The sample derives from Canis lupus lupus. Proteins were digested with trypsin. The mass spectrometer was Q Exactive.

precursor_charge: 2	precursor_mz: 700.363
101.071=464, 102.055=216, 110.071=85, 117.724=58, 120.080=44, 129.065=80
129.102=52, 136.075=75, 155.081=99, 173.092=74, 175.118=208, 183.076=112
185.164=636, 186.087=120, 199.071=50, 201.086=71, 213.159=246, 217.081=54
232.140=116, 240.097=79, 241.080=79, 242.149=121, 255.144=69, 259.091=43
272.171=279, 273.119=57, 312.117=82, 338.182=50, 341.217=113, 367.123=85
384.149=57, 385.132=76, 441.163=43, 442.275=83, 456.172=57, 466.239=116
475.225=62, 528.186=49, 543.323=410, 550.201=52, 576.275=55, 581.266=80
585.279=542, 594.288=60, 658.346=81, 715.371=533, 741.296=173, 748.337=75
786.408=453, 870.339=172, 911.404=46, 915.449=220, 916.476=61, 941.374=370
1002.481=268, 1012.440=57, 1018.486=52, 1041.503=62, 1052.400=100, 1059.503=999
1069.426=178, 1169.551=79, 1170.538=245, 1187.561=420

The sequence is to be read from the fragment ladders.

Neutral precursor mass: 1398.711 Da, from m/z 700.363 at charge 2+.

y series, C-terminal end first, starting from the mass of water plus a proton (19.018):
y1 175.118: +156.100 = R
y2 272.171: +97.053 = P
y4 442.275: +170.104 = a gap that fits A + V, or G + L/I (order open)
y5 543.323: +101.048 = T
y6 658.346: +115.023 = D
y7 715.371: +57.025 = G
y8 786.408: +71.037 = A
y9 915.449: +129.041 = E
y10 1002.481: +87.032 = S
y11 1059.503: +57.022 = G
y12 1187.561: +128.058 = Q
From: last y ion; to: whole peptide (MH+); difference: 212.16 = a gap that fits L/I + V (order open)

b series, reading in from the N-terminus, initial value a proton (1.007):
b2 213.159: +212.152 = a gap that fits L/I + V (order open)
b3 341.217: +128.058 = Q

Result: (212.152 Da)QGSEAGDT(170.104 Da)PR, incomplete where a mass is shown.

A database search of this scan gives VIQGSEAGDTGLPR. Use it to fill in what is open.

VI weighs 212.152, for the gap of 212.152.
GL weighs 170.106, for the gap of 170.104.
Peptide mass: 1398.710 Da (calculated).

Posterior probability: 0.99
Peaks accounted for:
  101.071 Q immonium
  102.055 E immonium
  129.065 internal-AG
  175.118 y1
  185.164 a2
  186.087 internal-QG
  199.071 internal-SE-H2O
  213.159 b2
  217.081 internal-SE
  242.149 internal-IQ
  255.144 y2-NH3
  272.171 y2
  273.119 internal-QGS
  341.217 b3
  442.275 y4
  543.323 y5
  585.279 y12-H2O++
  594.288 y12++
  658.346 y6
  715.371 y7
  786.408 y8
  915.449 y9
  1002.481 y10
  1059.503 y11
  1169.551 y12-H2O
  1170.538 y12-NH3
  1187.561 y12
Likely also present: EAEETQNNLQAEC[+57.0215]DQYR (3+, m/z 699.96): b2 201.086, y2 338.182, y3 466.239, y4 581.266, y5 741.296, y6 870.339, y7 941.374, y8 1069.426